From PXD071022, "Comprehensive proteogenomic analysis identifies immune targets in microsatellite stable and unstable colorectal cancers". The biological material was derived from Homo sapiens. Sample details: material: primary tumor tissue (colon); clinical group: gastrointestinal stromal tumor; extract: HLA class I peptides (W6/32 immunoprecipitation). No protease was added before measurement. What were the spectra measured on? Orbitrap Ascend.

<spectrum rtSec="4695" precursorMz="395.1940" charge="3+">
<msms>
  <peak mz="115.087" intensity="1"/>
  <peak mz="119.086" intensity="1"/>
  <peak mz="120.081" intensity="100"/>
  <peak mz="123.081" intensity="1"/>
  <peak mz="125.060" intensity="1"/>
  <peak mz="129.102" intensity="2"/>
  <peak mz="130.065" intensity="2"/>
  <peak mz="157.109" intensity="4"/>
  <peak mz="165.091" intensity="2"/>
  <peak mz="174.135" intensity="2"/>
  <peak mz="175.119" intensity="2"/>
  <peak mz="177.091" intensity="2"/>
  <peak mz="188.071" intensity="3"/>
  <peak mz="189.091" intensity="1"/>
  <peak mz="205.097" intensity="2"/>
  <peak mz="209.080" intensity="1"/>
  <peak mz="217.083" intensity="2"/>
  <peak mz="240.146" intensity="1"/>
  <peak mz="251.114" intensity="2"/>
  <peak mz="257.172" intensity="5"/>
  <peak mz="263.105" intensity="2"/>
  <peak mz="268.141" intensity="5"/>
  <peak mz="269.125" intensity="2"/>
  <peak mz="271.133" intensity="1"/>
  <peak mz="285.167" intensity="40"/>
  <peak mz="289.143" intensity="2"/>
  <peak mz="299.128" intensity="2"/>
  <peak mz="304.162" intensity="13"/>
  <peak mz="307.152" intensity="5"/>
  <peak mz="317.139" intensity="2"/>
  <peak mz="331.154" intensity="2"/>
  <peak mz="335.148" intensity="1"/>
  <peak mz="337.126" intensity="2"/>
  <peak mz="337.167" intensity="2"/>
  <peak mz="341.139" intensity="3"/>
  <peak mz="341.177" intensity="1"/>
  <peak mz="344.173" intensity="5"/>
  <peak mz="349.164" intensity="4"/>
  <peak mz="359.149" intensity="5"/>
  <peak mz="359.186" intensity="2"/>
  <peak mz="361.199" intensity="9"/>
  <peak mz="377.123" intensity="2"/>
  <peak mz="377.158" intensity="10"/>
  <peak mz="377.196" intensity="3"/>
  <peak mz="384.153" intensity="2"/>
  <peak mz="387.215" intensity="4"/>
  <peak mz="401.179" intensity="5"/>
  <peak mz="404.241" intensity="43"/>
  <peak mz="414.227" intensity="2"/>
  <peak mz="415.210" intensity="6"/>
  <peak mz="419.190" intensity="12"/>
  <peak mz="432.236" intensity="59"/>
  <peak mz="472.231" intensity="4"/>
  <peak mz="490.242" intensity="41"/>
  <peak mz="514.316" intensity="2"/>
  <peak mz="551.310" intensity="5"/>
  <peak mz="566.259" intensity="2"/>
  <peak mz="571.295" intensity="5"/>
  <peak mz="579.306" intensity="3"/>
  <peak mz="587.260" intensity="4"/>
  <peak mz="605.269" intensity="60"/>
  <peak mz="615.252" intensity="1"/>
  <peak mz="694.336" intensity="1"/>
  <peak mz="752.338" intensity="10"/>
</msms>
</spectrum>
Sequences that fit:
#1 RQFFDERW	99%
Calculated monoisotopic mass: 1182.5570 Da | Precursor error: +2.6 ppm | Bonds covered: 6 of 7 | Taxon: Homo sapiens | Observed mass: 1182.560 Da
Ion assignments:
120.081: immonium F
205.097: y1
257.172: a2
263.105: FD internal
268.141: b2-NH3
285.167: b2
344.173: y2-NH3
361.199: y2
401.179: DER internal
404.241: a3
414.227: b3-H2O
415.210: b3-NH3
432.236: b3
472.231: y3-H2O
490.242: y3
551.310: a4
579.306: b4
587.260: y4-H2O
605.269: y4
694.336: b5
752.338: y5